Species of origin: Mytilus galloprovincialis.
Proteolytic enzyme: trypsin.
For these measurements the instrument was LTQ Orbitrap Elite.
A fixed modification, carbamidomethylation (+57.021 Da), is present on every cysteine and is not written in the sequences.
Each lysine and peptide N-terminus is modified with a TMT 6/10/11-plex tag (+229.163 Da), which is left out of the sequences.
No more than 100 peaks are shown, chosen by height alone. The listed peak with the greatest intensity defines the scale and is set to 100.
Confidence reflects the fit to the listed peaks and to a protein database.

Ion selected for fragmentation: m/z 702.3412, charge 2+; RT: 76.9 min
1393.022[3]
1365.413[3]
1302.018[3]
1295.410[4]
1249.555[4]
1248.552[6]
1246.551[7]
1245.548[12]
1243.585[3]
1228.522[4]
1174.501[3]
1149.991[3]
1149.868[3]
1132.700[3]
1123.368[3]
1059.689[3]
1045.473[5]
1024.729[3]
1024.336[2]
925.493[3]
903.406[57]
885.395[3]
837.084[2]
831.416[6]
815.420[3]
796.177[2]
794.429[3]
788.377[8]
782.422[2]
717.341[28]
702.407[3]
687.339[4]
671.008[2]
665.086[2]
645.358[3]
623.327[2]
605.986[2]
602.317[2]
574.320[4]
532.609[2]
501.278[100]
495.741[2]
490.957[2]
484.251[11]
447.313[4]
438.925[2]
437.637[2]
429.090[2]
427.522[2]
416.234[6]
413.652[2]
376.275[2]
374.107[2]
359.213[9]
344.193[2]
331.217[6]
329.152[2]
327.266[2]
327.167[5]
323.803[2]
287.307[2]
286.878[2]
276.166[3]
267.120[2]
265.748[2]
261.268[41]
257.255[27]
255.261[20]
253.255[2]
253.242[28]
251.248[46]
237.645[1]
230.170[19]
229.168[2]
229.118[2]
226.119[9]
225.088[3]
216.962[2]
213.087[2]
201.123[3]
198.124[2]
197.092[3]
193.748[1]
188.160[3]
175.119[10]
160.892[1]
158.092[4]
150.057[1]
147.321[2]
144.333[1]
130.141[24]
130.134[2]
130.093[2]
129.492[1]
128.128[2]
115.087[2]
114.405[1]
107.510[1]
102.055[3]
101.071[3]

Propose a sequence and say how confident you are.
EGWDADPQTR
Conf.: near certain
Alternatives: n/a

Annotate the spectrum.
501.28	y4
903.41	b6
717.34	b4
130.14	tag reporter
230.17	intact tag
484.25	y4-NH3
175.12	y1
226.12	int(PQ)
359.21	b1
788.38	b5
331.22	a1
416.23	b2
1045.47	y9
327.17	int(PQT)
574.32	a3
158.09	y1-NH3
687.34	y6
276.17	y2
885.40	b6-H2O
102.06	imm(E)
101.07	imm(Q)
602.32	b3
198.12	int(PQ-CO)
213.09	int(DP)
130.13	tag reporter
128.13	tag reporter

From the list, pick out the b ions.
b1, b2, b3, b4, b5 and b6.

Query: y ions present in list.
y1, y2, y4, y6 and y9.

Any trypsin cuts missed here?
It has none.